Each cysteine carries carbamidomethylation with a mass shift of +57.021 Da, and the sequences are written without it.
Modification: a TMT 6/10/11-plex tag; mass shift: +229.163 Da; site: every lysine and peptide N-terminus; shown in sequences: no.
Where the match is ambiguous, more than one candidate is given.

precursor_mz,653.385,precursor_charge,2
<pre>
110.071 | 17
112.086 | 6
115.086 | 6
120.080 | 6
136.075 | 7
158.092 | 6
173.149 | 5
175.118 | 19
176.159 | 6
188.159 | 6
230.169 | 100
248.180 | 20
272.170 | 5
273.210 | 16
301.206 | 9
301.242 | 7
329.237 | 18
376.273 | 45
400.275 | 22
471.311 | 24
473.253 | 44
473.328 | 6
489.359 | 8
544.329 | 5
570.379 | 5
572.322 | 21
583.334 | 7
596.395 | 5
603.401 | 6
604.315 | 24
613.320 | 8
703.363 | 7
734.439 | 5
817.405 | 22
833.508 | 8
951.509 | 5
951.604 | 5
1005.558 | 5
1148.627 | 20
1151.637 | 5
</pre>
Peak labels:
376.273: y1 +K
489.359: y2 +I
603.401: y3 +N
734.439: y4 +M
833.508: y5 +V
1005.558: y7 +GD
301.206: b1 +A
473.253: b3 +GD
572.322: b4 +V
703.363: b5 +M
817.405: b6 +N
273.210: a1
544.329: a4
230.169: whole tag
Peptide: AGDVMNIK (confident, 99%)
Mods: only the fixed ones
Monoisotopic mass: 1304.7528 Da
Explained intensity: 53%
Measured neutral mass: 1304.755 Da

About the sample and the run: The sample originates from Chlamydomonas reinhardtii. Sample conditions: method: TMT 6-plex, Q Exactive Plus. The digest was prepared with trypsin. Fragmentation technique: HCD.